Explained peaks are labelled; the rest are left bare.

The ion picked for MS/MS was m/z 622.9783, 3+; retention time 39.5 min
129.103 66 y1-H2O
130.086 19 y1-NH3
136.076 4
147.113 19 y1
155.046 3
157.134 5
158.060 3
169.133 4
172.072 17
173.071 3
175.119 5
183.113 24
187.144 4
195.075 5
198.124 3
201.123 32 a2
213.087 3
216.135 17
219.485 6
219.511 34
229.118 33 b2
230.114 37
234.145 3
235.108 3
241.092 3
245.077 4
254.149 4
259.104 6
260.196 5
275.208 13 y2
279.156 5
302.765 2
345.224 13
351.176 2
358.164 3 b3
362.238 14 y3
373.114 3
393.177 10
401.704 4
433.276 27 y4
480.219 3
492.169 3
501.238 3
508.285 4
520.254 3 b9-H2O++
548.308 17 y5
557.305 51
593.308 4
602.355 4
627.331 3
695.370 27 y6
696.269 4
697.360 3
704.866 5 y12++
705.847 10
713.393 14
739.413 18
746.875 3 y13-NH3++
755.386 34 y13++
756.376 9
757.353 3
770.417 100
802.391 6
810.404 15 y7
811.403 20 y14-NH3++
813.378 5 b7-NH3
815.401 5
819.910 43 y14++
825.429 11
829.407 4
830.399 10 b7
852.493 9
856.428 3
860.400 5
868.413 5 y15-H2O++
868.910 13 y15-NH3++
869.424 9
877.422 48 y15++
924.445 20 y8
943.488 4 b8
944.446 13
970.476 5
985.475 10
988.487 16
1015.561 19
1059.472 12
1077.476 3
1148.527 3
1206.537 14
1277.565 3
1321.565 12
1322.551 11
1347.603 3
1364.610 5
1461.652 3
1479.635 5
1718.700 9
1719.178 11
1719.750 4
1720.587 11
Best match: LDETNRTLNDFDASKK (prob. 99%)
PTMs: none
Elemental formula: C78H127N23O30
Monoisotopic mass: 1865.9119 Da
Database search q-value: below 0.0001

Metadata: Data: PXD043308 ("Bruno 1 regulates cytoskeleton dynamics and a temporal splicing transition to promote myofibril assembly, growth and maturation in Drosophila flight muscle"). The sample was obtained from Drosophila melanogaster. The study examines how the CELF family RNA-binding protein Bruno 1 (Bru1) controls myofibril assembly, growth and maturation and a developmental splicing transition in Drosophila indirect flight muscle. Whole-proteome label-free mass spectrometry compared control (w1118) and bru1 mutant (bru1M2) flight muscle at 72 h after puparium formation and in 1-day adults, with 4 biological replicates per genotype, alongside mRNA-Seq. Sample details: material: flight muscle. Digestion protease: trypsin. Fragment spectra were generated by HCD and measured on Q Exactive HF.